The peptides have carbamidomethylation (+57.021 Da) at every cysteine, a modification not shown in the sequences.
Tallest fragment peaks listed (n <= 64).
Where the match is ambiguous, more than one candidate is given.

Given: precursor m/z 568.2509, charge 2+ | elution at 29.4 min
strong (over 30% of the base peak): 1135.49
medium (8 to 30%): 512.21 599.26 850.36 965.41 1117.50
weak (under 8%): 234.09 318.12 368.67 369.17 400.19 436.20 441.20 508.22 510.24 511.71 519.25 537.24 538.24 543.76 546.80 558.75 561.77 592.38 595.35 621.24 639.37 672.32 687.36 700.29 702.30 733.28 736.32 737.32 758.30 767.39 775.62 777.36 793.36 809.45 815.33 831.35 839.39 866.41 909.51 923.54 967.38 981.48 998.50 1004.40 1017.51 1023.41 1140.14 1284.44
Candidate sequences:
  LGDGGHYTCR - near certain, 99%
Modified residues: only the fixed ones; Molecular formula: C46H70N16O16S; Calculated monoisotopic mass: 1134.4876 Da; Organism: Homo sapiens; Peptide ends: one end was not made by the enzyme
Labelled peaks: y2-NH3 318.12, y5²⁺ 368.67, b5 400.19, y3 436.20, y9²⁺ 511.71, b6 537.24, y4 599.26, b7 700.29, y5 736.32, y7 850.36, y9-H2O 1004.40, precursor 1135.49

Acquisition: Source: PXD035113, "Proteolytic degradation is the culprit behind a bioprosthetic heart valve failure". Sample from Homo sapiens. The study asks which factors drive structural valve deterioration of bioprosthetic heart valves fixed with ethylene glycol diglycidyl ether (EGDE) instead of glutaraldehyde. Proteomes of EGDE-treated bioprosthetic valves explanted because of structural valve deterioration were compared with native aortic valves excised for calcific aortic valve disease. Proteins were subjected to digestion with trypsin. For these measurements the instrument was maXis.